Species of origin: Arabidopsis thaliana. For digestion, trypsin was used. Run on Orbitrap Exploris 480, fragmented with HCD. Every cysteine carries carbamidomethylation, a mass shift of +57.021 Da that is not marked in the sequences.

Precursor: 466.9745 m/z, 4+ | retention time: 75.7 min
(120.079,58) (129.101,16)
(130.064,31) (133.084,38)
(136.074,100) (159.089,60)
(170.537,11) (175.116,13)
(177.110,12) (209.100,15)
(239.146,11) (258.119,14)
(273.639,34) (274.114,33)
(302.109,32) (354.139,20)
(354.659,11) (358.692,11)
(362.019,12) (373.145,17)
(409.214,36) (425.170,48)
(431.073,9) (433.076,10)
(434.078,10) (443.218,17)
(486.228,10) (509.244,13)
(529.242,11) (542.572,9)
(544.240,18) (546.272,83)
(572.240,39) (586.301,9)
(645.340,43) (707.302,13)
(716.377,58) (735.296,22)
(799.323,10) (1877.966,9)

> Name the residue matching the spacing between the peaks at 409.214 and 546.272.
A gap of 137.058 fits histidine (H), residue mass 137.059.

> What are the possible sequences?
SEHAFYLDWAVHSFR (0.95)

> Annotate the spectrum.
120.079 → F immonium
136.074 → Y immonium
159.089 → W immonium
175.116 → y1
209.100 → internal-HA
258.119 → internal-WA
273.639 → y4(2+)
274.114 → internal-DW-CO
302.109 → internal-DW
354.139 → b3
358.692 → y6(2+)
373.145 → internal-DWA
409.214 → y3
425.170 → b4
443.218 → y7-NH3(2+)
486.228 → internal-LDWA
509.244 → y8(2+)
529.242 → y4-NH3
546.272 → y4
572.240 → b5
645.340 → y5
707.302 → a6
716.377 → y6
735.296 → b6